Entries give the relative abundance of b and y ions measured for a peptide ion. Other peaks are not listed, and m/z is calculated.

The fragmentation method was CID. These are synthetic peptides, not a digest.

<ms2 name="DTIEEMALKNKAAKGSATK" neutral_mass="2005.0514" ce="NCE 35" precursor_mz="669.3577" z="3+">
<mz_values>203.62 217.08 232.13 248.16 296.18 319.20 330.17 367.21 406.23 431.26 459.21 463.25 488.28 516.26 552.33 573.28 588.25 591.35 608.87 644.39 662.38 672.85 708.36 709.91 719.29 733.42 772.41 774.43 790.33 800.92 838.95 844.44 861.52 879.96 895.50 903.41 930.48 975.56 1031.51 1103.65 1145.55 1216.74 1273.65 1287.77 1344.68 1415.72 1418.81 1543.81</mz_values>
<intensity_values>1 3 1 1 1 1 3 6 2 4 3 9 9 4 9 4 8 15 16 24 11 1 1 15 4 17 10 44 9 5 100 6 4 5 48 4 25 4 1 1 2 1 2 1 1 1 1 1</intensity_values>
<label>"y4(2+)" "b2" "y5(2+)" "y2" "y6(2+)" "y3" "b3" "y8(2+)" "y4" "y9(2+)" "b4" "y5" "y10(2+)" "b9(2+)" "y11(2+)" "b10(2+)" "b5" "y6" "y12(2+)" "y13(2+)" "y7" "b12(2+)" "b13(2+)" "y14(2+)" "b6" "y8" "b14(2+)" "y15(2+)" "b7" "b15(2+)" "y16(2+)" "b16(2+)" "y9" "b17(2+)" "y17(2+)" "b8" "b18(2+)" "y10" "b9" "y11" "b10" "y12" "b11" "y13" "b12" "b13" "y14" "b14"</label>
</ms2>

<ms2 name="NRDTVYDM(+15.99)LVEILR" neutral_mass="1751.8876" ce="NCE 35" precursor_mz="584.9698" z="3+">
<mz_values>175.12 201.15 244.12 271.15 288.20 293.65 315.20 371.74 375.18 386.18 401.29 432.70 445.26 487.23 502.78 506.21 530.33 562.76 586.29 612.29 629.40 633.84 676.81 684.37 733.35 742.48 749.36 789.90 864.38 889.52 1004.54 1011.42 1124.50 1167.61 1223.57 1352.62 1465.70</mz_values>
<intensity_values>5 1 1 2 17 1 5 4 2 1 21 4 13 3 16 26 100 83 1 70 73 1 20 1 45 21 12 33 8 5 4 9 7 2 1 1 1</intensity_values>
<label>"y1" "y3(2+)" "b4(2+)" "b2" "y2" "b5(2+)" "y5(2+)" "y6(2+)" "b6(2+)" "b3" "y3" "b7(2+)" "y7(2+)" "b4" "y8(2+)" "b8(2+)" "y4" "b9(2+)" "b5" "b10(2+)" "y5" "y10(2+)" "b11(2+)" "y11(2+)" "b12(2+)" "y6" "b6" "b13(2+)" "b7" "y7" "y8" "b8" "b9" "y9" "b10" "b11" "b12"</label>
</ms2>

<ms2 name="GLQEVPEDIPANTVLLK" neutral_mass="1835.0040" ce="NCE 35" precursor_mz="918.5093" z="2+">
<mz_values>260.20 299.17 373.28 428.21 428.27 472.35 527.28 542.32 573.40 624.34 655.37 687.44 704.91 753.38 758.48 769.43 833.46 855.53 868.40 890.00 968.61 981.49 1078.54 1083.64 1149.58 1212.68 1263.62 1309.74 1364.67 1408.80 1463.74 1537.85 1576.82 1689.91</mz_values>
<intensity_values>1 1 1 4 4 1 25 1 1 1 1 1 2 1 1 1 3 17 1 1 3 11 1 2 1 1 1 100 1 2 2 1 1 2</intensity_values>
<label>"y2" "b3" "y3" "b4" "y8(2+)" "y4" "b5" "y10(2+)" "y5" "b6" "y12(2+)" "y6" "y13(2+)" "b7" "y7" "y14(2+)" "y15(2+)" "y8" "b8" "y16(2+)" "y9" "b9" "b10" "y10" "b11" "y11" "b12" "y12" "b13" "y13" "b14" "y14" "b15" "b16"</label>
</ms2>

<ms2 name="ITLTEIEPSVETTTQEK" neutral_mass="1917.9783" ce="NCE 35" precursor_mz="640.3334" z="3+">
<mz_values>215.14 253.13 276.16 303.66 328.22 354.18 404.21 418.70 429.27 468.24 505.26 511.75 558.31 560.28 606.31 624.80 671.40 681.34 707.36 745.86 796.39 800.44 836.40 852.93 897.49 903.45 935.47 984.52 1022.50 1083.59 1119.55 1212.64 1248.60</mz_values>
<intensity_values>27 2 4 2 5 2 6 5 29 7 17 11 58 100 11 60 93 11 38 30 22 76 58 89 4 16 7 19 5 12 2 4 1</intensity_values>
<label>"b2" "y4(2+)" "y2" "y5(2+)" "b3" "y6(2+)" "y3" "y7(2+)" "b4" "y8(2+)" "y4" "y9(2+)" "b5" "y10(2+)" "y5" "y11(2+)" "b6" "y12(2+)" "y6" "y13(2+)" "y14(2+)" "b7" "y7" "y15(2+)" "b8" "y16(2+)" "y8" "b9" "y9" "b10" "y10" "b11" "y11"</label>
</ms2>

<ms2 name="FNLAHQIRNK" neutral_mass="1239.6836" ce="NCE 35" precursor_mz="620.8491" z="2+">
<mz_values>261.16 262.12 292.15 329.70 356.18 375.20 398.23 417.26 433.75 446.24 490.29 490.77 530.34 547.31 547.80 583.30 658.40 711.36 795.46 824.44 866.50 979.58 980.54 1093.62 1094.59</mz_values>
<intensity_values>9 46 1 6 2 36 7 29 17 13 47 47 50 54 54 36 56 35 100 25 46 10 21 10 15</intensity_values>
<label>"y2" "b2" "b5(2+)" "y5(2+)" "b6(2+)" "b3" "y6(2+)" "y3" "y7(2+)" "b4" "y8(2+)" "b8(2+)" "y4" "y9(2+)" "b9(2+)" "b5" "y5" "b6" "y6" "b7" "y7" "y8" "b8" "y9" "b9"</label>
</ms2>

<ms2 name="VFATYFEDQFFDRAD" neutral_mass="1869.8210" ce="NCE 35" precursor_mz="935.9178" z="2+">
<mz_values>318.18 361.18 419.23 449.71 476.21 507.22 582.29 623.28 645.28 726.81 729.36 770.35 777.33 812.85 833.88 858.40 869.40 886.38 898.41 973.43 1013.43 1101.49 1142.47 1248.56 1289.54 1395.63 1452.61 1510.65 1553.65 1624.69 1666.75 1737.79 1771.76</mz_values>
<intensity_values>5 12 7 1 21 1 13 36 1 5 7 33 6 10 100 10 58 5 17 12 32 15 38 23 65 15 24 11 10 8 1 1 1</intensity_values>
<label>"b3" "y3" "b4" "y7(2+)" "y4" "y8(2+)" "b5" "y5" "y10(2+)" "y11(2+)" "b6" "y6" "y12(2+)" "y13(2+)" "b13(2+)" "b7" "b14(2+)" "y14(2+)" "y7" "b8" "y8" "b9" "y9" "b10" "y10" "b11" "y11" "b12" "y12" "y13" "b13" "b14" "y14"</label>
</ms2>

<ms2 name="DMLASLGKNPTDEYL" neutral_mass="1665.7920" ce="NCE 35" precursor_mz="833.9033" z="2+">
<mz_values>247.07 295.17 360.16 424.21 431.20 490.24 514.27 518.23 539.23 575.29 622.30 631.31 640.28 654.33 686.82 688.33 710.87 737.34 768.36 776.39 816.43 851.38 930.47 979.47 1027.52 1036.49 1128.57 1149.58 1236.61 1243.60 1307.65 1372.64 1420.73 1535.70 1551.77</mz_values>
<intensity_values>1 3 1 3 2 1 2 3 2 3 5 8 2 5 21 4 9 3 100 31 50 2 1 1 1 1 2 1 1 7 1 11 1 1 1</intensity_values>
<label>"b2" "y2" "b3" "y3" "b4" "y8(2+)" "b10(2+)" "b5" "y4" "y10(2+)" "b12(2+)" "b6" "y5" "y12(2+)" "b13(2+)" "b7" "y13(2+)" "y6" "b14(2+)" "y14(2+)" "b8" "y7" "b9" "y8" "b10" "y9" "b11" "y10" "y11" "b12" "y12" "b13" "y13" "b14" "y14"</label>
</ms2>